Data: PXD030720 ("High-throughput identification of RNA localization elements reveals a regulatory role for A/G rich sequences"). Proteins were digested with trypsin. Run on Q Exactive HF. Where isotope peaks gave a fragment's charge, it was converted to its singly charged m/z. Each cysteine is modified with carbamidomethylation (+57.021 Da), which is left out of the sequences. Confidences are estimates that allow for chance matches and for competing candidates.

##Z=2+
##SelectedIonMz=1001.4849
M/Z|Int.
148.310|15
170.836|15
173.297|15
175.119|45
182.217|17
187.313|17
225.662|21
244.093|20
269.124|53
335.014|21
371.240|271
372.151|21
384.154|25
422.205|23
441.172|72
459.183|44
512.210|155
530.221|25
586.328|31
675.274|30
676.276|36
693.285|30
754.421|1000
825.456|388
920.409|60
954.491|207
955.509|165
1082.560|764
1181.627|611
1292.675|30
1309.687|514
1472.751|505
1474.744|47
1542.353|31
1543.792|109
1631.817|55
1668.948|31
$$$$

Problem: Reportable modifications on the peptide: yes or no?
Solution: No reportable modification.

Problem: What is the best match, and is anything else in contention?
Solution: {"GGEGASAYQVQEAPASQPVR": "firm, 99%"}

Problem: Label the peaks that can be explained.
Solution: 754.421 is y7; 1082.560 is y10; 1181.627 is y11; 1309.687 is y12; 1472.751 is y13; 825.456 is y8; 371.240 is y3; 954.491 is y9; 512.210 is b7-H2O; 1543.792 is y14; 441.172 is b6-H2O; 920.409 is b10; 175.119 is y1; 459.183 is b6; 586.328 is y5; 675.274 is b8-H2O; 693.285 is b8; 530.221 is b7; 372.151 is b5; 244.093 is b3